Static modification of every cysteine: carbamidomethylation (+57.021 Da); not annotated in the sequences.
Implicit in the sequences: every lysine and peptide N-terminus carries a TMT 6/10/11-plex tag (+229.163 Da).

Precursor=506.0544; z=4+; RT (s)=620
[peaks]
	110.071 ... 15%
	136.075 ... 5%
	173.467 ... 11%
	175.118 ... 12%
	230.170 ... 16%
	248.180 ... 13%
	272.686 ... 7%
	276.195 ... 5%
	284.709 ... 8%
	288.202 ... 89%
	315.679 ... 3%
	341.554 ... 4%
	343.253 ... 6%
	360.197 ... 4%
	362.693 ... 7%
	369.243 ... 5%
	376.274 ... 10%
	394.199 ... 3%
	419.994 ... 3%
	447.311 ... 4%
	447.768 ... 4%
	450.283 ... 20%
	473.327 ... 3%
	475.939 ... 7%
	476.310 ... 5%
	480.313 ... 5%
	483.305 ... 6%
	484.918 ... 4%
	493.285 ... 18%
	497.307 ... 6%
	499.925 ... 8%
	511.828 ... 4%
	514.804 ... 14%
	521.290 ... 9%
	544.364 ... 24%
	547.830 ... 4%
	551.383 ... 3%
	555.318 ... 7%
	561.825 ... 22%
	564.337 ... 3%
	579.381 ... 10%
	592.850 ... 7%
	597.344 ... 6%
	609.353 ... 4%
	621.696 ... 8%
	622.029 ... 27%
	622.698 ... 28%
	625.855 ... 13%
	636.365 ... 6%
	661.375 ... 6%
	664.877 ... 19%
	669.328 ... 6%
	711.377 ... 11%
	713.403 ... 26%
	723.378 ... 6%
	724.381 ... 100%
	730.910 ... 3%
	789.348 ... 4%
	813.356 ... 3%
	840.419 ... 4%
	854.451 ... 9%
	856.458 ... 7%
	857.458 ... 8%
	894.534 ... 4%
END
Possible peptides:
* RPIPGSGVEAGARPAK 0.99
Modifications: only the fixed ones
Elemental formula: C83[13C]8H155N25[15N]2O24
Bonds covered: 13 of 15
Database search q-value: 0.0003
Protein match: RRM domain-containing protein (CTHT_0033900, G0S622)
Neutral mass: 2020.188 Da
Residues the ladder does not order: R1-I3
What each peak is:
- 230.170: intact tag
- 272.686: y3(2+)
- 376.274: y1
- 447.311: y2
- 447.768: b7(2+)
- 450.283: y7(2+)
- 475.939: y13(3+)
- 493.285: b13(3+)
- 497.307: b8(2+)
- 514.804: y8(2+)
- 544.364: y3
- 561.825: b9(2+)
- 564.337: y9(2+)
- 579.381: b3-NH3
- 592.850: y10(2+)
- 597.344: b10(2+)
- 625.855: b11(2+)
- 636.365: y11(2+)
- 661.375: b12(2+)
- 664.877: y12(2+)
- 713.403: y13(2+)
- 730.910: b13-NH3(2+)
- 894.534: b7

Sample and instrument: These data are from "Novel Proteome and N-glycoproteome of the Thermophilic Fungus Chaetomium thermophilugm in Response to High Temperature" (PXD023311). Sample source (organism): Thermochaetoides thermophila. Conditions of this sample: strain: CGMCC 3.17990; material: mycelium; medium: CCM medium; time: 3 days growth; temperature: 30, 50 and 55 °C mixed in one TMT set; fraction: 7. Digestion of the proteins employed trypsin. Note that the data were acquired on Q Exactive Plus with HCD fragmentation.